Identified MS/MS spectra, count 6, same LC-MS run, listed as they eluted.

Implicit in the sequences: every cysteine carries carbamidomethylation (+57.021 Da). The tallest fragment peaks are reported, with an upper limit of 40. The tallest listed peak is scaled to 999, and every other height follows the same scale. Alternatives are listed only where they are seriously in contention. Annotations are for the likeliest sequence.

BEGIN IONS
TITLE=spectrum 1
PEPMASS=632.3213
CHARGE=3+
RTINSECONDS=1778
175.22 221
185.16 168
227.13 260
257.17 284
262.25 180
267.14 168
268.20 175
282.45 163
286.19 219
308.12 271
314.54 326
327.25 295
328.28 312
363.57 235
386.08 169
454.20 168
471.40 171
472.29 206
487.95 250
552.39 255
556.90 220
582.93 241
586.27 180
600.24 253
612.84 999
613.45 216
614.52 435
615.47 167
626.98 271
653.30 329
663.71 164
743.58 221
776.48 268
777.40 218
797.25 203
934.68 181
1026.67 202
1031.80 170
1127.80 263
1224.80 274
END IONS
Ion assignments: 612.84 is y12^2, 653.30 is b7-H2O, 327.25 is b4-NH3, 257.17 is b3, 1224.80 is y12, 776.48 is y15^2, 1127.80 is y11, 552.39 is b6-H2O, 743.58 is y7, 472.29 is y9^2, 471.40 is y4, 663.71 is y13^2
Suggested sequence: QGASPETPPSEAGTNPVKK (0.90)
Modified residues: none | Mass error: -0.6 ppm | Protein: Probable transaldolase (tal, Q9RUP6) | Location: 214-232 | Residues whose order the peaks leave open: Q1-A3, P5-E6, P9-S10, E11-A12, G13-N15, P16-K19

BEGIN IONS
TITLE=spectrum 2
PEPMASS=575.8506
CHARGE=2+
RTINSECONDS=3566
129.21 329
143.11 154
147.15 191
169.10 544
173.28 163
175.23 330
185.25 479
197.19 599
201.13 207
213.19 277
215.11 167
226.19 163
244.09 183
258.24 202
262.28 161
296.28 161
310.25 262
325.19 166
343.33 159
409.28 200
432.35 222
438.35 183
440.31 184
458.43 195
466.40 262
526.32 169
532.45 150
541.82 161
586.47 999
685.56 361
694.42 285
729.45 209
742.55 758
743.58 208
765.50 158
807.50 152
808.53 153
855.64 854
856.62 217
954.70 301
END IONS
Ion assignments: 586.47 is y5, 855.64 is y8, 742.55 is y7, 197.19 is b2, 169.10 is a2, 685.56 is y6, 175.23 is y1, 954.70 is y9, 466.40 is b5, 856.62 is y8 13C, 409.28 is b4, 262.28 is y2, 296.28 is b3, 343.33 is y6^2
Suggested sequence: VPVLGVPVQSR (0.99)
Modified residues: none | Mass error: -0.3 ppm | Protein: N5-carboxyaminoimidazole ribonucleotide mutase (purE, Q9RYC7) | Location: 89-99 | Residues whose order the peaks leave open: V1-P2, P7-Q9

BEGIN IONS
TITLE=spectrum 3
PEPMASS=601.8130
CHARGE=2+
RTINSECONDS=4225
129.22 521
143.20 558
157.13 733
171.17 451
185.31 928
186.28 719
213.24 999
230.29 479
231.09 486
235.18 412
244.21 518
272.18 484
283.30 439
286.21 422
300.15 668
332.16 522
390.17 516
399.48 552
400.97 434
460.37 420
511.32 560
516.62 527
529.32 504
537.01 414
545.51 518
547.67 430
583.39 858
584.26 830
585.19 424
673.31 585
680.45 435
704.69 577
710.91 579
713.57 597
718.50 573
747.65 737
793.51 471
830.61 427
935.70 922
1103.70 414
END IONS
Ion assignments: 157.13 is y1-H2O, 143.20 is a2, 171.17 is b2, 286.21 is b3, 460.37 is y4, 1103.70 is y10
Suggested sequence: VADLVMNLDGR (0.90)
Modified residues: none | Mass error: -0.9 ppm | Protein: Response regulator (DR_0743, Q9RWC6) | Location: 132-142 | Residues whose order the peaks leave open: L4-N7, L8-R11

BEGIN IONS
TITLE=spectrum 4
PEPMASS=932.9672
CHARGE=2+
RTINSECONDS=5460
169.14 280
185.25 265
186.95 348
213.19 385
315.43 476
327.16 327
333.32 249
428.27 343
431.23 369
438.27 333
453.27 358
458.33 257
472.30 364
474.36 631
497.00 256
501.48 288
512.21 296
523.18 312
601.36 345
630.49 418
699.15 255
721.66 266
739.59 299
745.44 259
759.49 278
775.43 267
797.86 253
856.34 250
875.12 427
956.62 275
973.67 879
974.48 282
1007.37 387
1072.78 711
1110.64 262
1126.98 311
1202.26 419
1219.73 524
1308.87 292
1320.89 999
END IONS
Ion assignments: 1320.89 is y12, 973.67 is y9, 1072.78 is y10, 1219.73 is y11, 630.49 is y6, 472.30 is y4, 428.27 is b5-H2O, 327.16 is b4-H2O, 974.48 is y9 13C, 759.49 is y7, 956.62 is y9-NH3, 775.43 is b8-H2O
Suggested sequence: DGTATVTFVVDESAPLSR (0.90)
Modified residues: none | Mass error: -0.8 ppm | Protein: Outer membrane protein (DR_0379, Q9RXD5) | Location: 167-184 | Residues whose order the peaks leave open: D1-V6, V10-D11, S13-A14, P15-R18

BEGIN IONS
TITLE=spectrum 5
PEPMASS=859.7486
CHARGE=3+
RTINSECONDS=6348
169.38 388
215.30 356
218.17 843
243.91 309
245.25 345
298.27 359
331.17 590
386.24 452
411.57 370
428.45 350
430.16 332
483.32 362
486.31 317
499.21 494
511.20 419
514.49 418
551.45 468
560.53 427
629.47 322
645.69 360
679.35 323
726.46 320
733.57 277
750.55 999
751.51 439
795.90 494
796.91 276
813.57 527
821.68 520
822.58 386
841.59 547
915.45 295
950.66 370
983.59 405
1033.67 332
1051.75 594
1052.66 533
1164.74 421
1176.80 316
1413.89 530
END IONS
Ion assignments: 750.55 is y7, 218.17 is y2, 1051.75 is y10, 331.17 is y3, 1413.89 is b16, 813.57 is b10, 821.68 is y8, 499.21 is b6, 551.45 is y5, 386.24 is b5, 751.51 is y7 13C, 1164.74 is y11, 983.59 is b12, 411.57 is y8^2, 950.66 is y9, 679.35 is y6, 733.57 is y7-NH3
Suggested sequence: AAGGEIGDAAGIADEDLTEAAQYGIAK (0.99)
Modified residues: none | Mass error: -0.1 ppm | Protein: Fructose-bisphosphate aldolase (DR_1589, Q9RU07) | Location: 223-249 | Residues whose order the peaks leave open: A1-E5, G7-A10, G11-I12, A13-D16, Y23-G24, A26-K27

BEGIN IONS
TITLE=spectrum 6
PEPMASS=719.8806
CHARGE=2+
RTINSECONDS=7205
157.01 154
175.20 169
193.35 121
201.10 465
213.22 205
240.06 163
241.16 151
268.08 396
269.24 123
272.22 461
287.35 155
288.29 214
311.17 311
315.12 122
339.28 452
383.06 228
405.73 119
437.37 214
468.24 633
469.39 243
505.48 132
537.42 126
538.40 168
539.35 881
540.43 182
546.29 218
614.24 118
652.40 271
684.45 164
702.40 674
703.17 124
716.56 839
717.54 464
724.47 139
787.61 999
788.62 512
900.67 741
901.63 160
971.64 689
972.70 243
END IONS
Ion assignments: 787.61 is y7, 539.35 is b6, 716.56 is y6, 900.67 is y8, 971.64 is y9, 468.24 is b5, 788.62 is y7 13C, 717.54 is y6 13C, 339.28 is b4, 268.08 is b3, 652.40 is b7, 972.70 is y9 13C, 469.39 is b5 13C, 546.29 is y4, 288.29 is y2, 540.43 is b6 13C, 175.20 is y1, 901.63 is y8 13C
Suggested sequence: [Gln->pyro-Glu]-QGVAEALAGLEELR (0.99)
Modified residues: cyclisation to pyroglutamate on the N-terminus | Mass error: +0.2 ppm | Protein: SLH domain-containing protein (DR_0115, Q9RY36) | Location: 148-161 | Residues whose order the peaks leave open: Q1-V3, G9-L10

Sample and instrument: Digested with trypsin. Spectra were acquired by HCD fragmentation. The fragment scans are low resolution (about ±0.5 m/z).